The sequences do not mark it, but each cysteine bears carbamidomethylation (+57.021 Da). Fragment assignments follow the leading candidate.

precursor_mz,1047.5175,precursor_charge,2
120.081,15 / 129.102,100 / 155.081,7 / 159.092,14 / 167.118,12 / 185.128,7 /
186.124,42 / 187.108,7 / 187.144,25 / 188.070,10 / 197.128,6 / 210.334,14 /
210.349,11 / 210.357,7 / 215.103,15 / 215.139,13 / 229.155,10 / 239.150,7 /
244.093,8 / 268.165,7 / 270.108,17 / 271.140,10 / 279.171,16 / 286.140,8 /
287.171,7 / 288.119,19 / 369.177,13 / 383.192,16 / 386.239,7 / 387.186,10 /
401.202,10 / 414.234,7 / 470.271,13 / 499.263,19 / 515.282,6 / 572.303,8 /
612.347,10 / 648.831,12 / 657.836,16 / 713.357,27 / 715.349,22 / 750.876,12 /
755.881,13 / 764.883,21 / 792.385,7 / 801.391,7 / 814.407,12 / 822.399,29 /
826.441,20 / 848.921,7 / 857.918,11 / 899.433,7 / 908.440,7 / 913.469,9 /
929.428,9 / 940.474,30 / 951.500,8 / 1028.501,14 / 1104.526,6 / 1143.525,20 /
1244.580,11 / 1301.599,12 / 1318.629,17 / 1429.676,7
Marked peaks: y2 +LF = 279.171 | y17++ = 940.474 | b2 +VD = 215.103 | b4 +VR = 470.271 | b6 +QD = 713.357 | b7 +L = 826.441 | b8 +S = 913.469 | b9 +D = 1028.501 | b10 +D = 1143.525 | b11 +T = 1244.580 | b12 +G = 1301.599 | b13++ +K = 715.349 | b14++ +V = 764.883 | b15++ +D = 822.399 | b16++ +A = 857.918 | b17++ +T = 908.440 | b14-H2O++ = 755.881 | b17-H2O++ = 899.433 | a2 = 187.108 | int DAT-H2O = 270.108 | int VDA = 286.140 | int TGK = 287.171 | int DAT = 288.119 | int TGKV = 386.239 | int VDAT = 387.186 | int DATL = 401.202 | int KVDA = 414.234 | int DVRQ = 499.263 | F immonium = 120.081
Peptide call: VDVRQDLSDDTGKVDATLF - firm, 99%
Monoisotopic mass: 2093.0277 Da
Precursor error: -3.5 ppm
Matched intensity: 47%
Backbone bonds with an ion: 14 of 18
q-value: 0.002
Measured neutral mass: 2093.020 Da
Specificity: one end was not made by the enzyme

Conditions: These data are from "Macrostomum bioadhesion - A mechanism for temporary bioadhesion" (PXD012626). Organism: Macrostomum lignano. The sample: strain: DV1; material: adhesive footprints. Digestion protease: chymotrypsin. Fragmentation: HCD; instrument: Q Exactive.